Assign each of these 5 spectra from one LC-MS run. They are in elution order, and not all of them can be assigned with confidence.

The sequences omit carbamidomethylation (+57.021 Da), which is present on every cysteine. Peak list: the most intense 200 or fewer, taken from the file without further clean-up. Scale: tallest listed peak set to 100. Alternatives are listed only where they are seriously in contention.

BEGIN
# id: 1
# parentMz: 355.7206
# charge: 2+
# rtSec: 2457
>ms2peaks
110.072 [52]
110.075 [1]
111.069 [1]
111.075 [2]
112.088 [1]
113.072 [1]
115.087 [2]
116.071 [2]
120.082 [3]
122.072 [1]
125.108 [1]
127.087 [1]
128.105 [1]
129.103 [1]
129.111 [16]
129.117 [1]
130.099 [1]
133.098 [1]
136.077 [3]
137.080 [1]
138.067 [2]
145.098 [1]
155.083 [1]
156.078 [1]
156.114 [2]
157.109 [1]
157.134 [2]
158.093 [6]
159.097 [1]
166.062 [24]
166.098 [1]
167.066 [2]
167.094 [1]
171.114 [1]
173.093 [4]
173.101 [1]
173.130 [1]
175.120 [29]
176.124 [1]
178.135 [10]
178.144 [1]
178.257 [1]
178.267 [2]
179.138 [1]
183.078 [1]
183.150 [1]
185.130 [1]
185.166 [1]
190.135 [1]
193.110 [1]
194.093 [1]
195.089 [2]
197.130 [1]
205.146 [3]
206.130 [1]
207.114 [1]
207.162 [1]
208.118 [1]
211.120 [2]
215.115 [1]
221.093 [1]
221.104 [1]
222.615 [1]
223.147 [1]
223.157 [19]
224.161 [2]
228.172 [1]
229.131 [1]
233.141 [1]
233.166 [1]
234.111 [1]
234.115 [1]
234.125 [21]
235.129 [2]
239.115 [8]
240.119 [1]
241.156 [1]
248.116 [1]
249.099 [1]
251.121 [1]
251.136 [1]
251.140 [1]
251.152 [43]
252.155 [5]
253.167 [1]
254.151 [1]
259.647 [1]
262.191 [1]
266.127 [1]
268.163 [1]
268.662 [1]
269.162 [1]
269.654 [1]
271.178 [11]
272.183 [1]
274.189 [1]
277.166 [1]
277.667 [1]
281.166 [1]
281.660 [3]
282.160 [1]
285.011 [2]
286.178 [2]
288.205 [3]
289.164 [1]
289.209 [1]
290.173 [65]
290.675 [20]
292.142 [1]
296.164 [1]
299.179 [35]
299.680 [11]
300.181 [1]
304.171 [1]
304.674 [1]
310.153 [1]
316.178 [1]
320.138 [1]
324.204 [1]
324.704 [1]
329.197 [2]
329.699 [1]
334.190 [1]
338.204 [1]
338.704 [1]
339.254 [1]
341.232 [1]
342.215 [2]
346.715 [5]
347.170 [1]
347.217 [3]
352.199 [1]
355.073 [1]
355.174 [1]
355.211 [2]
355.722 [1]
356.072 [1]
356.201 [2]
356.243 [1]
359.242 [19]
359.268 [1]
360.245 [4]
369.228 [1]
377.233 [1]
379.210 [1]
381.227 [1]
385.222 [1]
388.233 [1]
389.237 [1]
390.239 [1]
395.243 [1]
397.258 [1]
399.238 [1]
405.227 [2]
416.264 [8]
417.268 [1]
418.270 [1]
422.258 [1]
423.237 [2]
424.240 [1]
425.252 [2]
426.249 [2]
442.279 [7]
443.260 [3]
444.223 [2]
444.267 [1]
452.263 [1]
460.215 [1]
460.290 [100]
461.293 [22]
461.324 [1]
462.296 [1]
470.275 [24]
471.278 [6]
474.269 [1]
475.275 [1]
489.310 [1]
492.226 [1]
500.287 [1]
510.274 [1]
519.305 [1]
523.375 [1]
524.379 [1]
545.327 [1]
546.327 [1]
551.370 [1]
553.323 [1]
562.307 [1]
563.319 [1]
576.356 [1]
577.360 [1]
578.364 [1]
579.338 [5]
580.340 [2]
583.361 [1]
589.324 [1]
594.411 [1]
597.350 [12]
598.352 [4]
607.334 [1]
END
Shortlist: none found
Measured neutral mass: 709.427 Da

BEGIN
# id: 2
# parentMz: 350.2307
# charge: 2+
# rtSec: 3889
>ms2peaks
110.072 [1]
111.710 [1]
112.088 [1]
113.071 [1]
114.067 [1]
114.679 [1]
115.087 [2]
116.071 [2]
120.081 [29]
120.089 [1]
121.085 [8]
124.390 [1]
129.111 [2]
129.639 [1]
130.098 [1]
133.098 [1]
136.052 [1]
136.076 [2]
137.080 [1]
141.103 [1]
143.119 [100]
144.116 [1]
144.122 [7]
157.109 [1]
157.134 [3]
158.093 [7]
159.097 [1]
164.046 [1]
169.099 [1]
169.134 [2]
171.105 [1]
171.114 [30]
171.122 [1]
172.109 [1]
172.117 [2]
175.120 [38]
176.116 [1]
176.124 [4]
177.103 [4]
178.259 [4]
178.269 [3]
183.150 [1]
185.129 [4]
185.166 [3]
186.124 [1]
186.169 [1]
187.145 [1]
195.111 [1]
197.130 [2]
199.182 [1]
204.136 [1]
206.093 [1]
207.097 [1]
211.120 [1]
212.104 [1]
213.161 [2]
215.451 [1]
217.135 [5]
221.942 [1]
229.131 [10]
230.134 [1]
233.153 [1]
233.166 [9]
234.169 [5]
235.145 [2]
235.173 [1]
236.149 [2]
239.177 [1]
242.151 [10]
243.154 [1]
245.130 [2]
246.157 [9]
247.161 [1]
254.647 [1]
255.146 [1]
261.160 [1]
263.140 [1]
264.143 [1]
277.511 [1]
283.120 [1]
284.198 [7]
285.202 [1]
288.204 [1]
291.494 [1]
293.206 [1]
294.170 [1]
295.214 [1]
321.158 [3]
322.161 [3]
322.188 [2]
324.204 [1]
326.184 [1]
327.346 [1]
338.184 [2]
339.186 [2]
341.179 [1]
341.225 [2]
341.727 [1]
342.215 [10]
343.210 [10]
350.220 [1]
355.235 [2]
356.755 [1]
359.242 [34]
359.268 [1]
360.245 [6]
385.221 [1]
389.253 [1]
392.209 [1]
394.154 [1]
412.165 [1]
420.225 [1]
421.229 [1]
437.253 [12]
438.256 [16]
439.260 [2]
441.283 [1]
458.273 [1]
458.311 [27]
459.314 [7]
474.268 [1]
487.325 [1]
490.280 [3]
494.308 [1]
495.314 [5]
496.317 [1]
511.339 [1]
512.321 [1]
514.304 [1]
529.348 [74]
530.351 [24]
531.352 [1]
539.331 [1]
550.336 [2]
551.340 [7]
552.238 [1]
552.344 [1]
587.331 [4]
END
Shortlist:
1. GLAVLAR	0.90
Theoretical neutral mass: 698.4439 Da
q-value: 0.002
From protein: Histidinol-phosphate aminotransferase protein (hisCch1, Q2KAK0)
Species: Rhizobium etli
Measured neutral mass: 698.447 Da
Assigned peaks:
a2: 143.119
y5: 529.348
y1: 175.120
y3: 359.242
b2: 171.114
y4: 458.311
y5 13C: 530.351
b3: 242.151
y3-NH3: 342.215
y2-NH3: 229.131
y2: 246.157
a2 13C: 144.122
y1-NH3: 158.093
internal LAV: 284.198
y4 13C: 459.314
y3 13C: 360.245
y1 13C: 176.124
internal LA: 185.129
internal VL-CO: 185.166
internal LA-CO: 157.134
internal VL: 213.161
b2 13C: 172.117
internal AVLA: 355.235
y5-NH3: 512.321
y4-NH3: 441.283
y1-H2O: 157.109
R-NH3 immonium: 112.088
y2-NH3 13C: 230.134
b3 13C: 243.154
internal LAV 13C: 285.202
y5 13C2: 531.352
y2 13C: 247.161
internal VL-CO 13C: 186.169
y1-NH3 13C: 159.097

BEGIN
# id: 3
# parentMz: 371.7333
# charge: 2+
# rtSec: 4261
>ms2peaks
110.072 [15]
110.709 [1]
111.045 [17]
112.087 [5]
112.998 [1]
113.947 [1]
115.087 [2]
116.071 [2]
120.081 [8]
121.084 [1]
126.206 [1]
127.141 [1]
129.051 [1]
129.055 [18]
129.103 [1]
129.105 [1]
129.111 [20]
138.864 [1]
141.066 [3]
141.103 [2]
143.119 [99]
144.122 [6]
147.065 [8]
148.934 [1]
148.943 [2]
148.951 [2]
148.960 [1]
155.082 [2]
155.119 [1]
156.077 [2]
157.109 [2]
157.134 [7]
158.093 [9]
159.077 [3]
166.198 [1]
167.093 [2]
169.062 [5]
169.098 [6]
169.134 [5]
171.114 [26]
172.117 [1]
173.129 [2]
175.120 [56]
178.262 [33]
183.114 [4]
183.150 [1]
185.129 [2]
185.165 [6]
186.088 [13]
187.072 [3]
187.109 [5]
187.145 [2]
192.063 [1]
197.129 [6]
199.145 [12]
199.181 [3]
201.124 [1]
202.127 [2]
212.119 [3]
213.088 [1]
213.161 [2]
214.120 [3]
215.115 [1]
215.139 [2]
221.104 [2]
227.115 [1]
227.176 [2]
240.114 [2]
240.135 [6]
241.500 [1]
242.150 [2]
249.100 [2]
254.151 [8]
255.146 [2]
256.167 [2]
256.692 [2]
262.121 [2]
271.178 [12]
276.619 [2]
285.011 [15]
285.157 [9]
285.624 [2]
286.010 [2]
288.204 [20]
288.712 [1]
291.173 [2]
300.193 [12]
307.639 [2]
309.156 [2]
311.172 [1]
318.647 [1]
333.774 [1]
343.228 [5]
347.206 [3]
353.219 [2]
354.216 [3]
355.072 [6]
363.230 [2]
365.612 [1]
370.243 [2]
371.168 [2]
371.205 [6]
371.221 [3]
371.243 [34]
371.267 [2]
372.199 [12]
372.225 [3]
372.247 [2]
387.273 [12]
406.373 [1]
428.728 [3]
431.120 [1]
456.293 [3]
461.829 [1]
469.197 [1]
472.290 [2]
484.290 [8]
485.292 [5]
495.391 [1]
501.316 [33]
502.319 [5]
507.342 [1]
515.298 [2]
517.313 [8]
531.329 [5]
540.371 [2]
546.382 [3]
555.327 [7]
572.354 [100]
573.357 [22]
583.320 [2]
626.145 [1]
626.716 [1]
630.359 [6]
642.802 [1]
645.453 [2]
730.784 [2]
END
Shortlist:
1. GLANVLR	0.75
Measured neutral mass: 741.452 Da
Assigned peaks:
y5: 572.354
a2: 143.119
y1: 175.120
y4: 501.316
b2: 171.114
y5 13C: 573.357
y2: 288.204
internal AN: 186.088
y2-NH3: 271.178
y3: 387.273
internal ANV: 285.157
y1-NH3: 158.093
y4-NH3: 484.290
y5-NH3: 555.327
internal LA-CO: 157.134
internal VL-CO: 185.165
a2 13C: 144.122
R-NH3 immonium: 112.087
y4-NH3 13C: 485.292
y4 13C: 502.319
internal NV: 214.120
y1-H2O: 157.109
internal VL: 213.161
internal LA: 185.129
b3: 242.150
b2 13C: 172.117

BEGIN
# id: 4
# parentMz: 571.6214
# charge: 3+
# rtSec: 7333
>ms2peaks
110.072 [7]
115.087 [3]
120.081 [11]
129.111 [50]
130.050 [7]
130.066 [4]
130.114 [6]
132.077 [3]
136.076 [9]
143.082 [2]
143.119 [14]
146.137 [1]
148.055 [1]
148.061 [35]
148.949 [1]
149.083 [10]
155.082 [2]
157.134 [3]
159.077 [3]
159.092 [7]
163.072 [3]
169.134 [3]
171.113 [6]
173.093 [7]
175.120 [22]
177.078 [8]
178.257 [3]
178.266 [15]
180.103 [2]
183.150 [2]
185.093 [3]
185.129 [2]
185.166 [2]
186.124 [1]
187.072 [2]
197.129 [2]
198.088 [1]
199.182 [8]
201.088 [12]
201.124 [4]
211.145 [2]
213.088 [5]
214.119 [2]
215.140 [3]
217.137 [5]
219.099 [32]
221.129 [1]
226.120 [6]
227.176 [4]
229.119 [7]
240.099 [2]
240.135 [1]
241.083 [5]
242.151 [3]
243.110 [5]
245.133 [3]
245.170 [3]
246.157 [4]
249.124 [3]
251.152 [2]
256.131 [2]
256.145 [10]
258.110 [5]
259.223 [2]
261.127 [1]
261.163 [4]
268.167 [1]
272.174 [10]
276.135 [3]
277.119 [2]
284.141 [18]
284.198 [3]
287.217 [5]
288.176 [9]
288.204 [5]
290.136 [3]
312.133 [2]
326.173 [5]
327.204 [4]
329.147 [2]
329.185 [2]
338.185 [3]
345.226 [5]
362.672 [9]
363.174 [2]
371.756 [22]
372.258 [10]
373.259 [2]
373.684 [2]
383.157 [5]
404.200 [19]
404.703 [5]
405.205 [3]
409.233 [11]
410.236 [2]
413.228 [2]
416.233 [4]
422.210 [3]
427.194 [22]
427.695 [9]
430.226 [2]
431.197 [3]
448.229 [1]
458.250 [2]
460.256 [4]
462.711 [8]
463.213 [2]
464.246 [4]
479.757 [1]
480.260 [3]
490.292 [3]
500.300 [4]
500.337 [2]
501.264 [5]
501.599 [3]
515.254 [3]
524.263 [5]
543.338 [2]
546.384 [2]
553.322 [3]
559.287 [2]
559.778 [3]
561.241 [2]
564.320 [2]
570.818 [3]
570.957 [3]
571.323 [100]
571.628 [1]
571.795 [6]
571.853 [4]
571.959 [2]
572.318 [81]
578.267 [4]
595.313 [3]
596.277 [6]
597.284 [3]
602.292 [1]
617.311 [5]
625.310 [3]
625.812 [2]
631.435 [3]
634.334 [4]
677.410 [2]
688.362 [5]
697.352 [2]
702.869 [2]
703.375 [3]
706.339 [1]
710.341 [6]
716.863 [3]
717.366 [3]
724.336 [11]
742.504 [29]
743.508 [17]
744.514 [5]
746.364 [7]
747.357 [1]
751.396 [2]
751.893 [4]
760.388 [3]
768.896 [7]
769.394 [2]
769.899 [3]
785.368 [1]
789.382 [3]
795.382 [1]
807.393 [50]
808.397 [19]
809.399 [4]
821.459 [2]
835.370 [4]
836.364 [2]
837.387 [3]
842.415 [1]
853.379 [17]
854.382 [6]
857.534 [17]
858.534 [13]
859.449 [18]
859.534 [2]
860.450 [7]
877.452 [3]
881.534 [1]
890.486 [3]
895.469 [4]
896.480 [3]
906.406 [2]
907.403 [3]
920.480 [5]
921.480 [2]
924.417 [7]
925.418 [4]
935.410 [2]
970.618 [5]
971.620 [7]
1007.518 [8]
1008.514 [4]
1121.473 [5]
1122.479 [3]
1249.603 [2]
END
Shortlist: none found
Measured neutral mass: 1711.842 Da

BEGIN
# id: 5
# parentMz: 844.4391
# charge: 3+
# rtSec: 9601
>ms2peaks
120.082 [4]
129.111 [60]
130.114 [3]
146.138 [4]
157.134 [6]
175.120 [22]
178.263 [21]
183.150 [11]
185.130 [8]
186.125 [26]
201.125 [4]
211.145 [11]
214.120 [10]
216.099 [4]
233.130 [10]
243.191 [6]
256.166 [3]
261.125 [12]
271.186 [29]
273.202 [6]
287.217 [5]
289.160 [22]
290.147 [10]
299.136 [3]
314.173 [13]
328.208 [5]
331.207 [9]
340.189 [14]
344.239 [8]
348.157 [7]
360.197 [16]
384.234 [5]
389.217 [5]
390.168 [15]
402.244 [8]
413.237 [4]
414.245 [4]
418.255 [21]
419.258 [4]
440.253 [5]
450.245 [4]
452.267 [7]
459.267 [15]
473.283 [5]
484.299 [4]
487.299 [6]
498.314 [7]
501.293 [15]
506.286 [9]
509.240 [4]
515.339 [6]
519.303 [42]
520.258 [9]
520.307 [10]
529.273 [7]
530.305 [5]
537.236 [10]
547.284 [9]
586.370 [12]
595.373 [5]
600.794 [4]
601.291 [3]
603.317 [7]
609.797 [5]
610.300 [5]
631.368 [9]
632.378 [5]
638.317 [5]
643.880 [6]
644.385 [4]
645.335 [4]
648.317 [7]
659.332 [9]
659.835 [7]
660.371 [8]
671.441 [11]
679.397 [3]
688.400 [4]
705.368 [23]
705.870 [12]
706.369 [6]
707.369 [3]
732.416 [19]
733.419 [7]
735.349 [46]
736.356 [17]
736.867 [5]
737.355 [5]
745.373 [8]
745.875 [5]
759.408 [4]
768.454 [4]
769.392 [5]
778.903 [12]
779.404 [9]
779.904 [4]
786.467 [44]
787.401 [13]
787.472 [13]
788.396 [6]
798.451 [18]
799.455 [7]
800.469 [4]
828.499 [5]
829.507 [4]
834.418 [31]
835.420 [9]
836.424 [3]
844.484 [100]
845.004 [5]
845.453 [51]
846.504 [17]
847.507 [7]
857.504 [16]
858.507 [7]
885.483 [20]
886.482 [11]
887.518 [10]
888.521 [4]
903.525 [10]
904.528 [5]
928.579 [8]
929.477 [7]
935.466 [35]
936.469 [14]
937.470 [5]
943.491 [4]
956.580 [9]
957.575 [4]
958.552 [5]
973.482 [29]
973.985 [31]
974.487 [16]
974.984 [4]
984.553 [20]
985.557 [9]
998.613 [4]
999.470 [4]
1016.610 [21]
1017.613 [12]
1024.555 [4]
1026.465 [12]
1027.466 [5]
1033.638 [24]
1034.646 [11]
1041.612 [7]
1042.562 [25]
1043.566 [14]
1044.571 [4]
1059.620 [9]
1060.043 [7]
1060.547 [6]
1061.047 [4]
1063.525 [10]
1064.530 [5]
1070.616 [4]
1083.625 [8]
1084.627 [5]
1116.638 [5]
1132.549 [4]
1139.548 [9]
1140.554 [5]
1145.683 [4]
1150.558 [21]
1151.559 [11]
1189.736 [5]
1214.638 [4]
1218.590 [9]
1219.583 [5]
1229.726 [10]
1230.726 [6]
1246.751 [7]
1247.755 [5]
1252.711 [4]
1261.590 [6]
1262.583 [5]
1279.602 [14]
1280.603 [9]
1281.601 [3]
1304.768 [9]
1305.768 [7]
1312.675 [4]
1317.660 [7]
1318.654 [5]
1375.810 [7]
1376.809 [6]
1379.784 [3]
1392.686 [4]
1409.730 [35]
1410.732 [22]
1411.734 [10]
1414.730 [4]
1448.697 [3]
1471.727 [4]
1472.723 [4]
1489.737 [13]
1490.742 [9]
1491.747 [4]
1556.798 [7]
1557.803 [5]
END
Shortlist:
1. VGVPYSPATGLPIESQTVSQMVDR	0.99
Theoretical neutral mass: 2530.2737 Da
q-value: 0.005
From protein: UvrABC system protein A (uvrA, Q2K8E5)
Species: Rhizobium etli
Measured neutral mass: 2530.295 Da
Assigned peaks:
y6: 735.349
y8: 935.466
y7: 834.418
b11: 1042.562
y1: 175.120
y10: 1150.558
y6 13C: 736.356
y8 13C: 936.469
y11: 1279.602
internal PIE: 340.189
b11 13C: 1043.566
y13: 1489.737
y10 13C: 1151.559
y9: 1063.525
y2: 290.147
y7 13C: 835.420
y11 13C: 1280.603
y4: 520.258
y13 13C: 1490.742
y13++: 745.373
internal PYS: 348.157
y5: 648.317
b10: 929.477
b6: 603.317
y11-H2O: 1261.590
y3: 389.217
internal PATGL: 440.253
y9 13C: 1064.530
y13++ 13C: 745.875
y13-NH3++: 736.867
y11-H2O 13C: 1262.583
y6 13C2: 737.355
y8 13C2: 937.470
y12: 1392.686
b13: 1252.711
y13-NH3: 1472.723
y13 13C2: 1491.747
b11-H2O: 1024.555
y13-H2O: 1471.727
b11 13C2: 1044.571
y10-H2O: 1132.549
y11 13C2: 1281.601
y7 13C2: 836.424
b3: 256.166

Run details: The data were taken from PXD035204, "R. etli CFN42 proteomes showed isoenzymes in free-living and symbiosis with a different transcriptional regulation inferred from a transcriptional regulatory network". Organism: Rhizobium etli CFN 42. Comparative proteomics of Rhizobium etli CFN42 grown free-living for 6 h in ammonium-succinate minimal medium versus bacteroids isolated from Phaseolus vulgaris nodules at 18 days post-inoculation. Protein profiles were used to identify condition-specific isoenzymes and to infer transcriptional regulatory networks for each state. Recorded for this sample: strain: CFN42; material: bacteroids from root nodules; setting: symbiosis with Phaseolus vulgaris; time: 18 days post-inoculation. The peptides come from proteins digested with trypsin. Acquisition details: instrument LTQ, fragmentation HCD.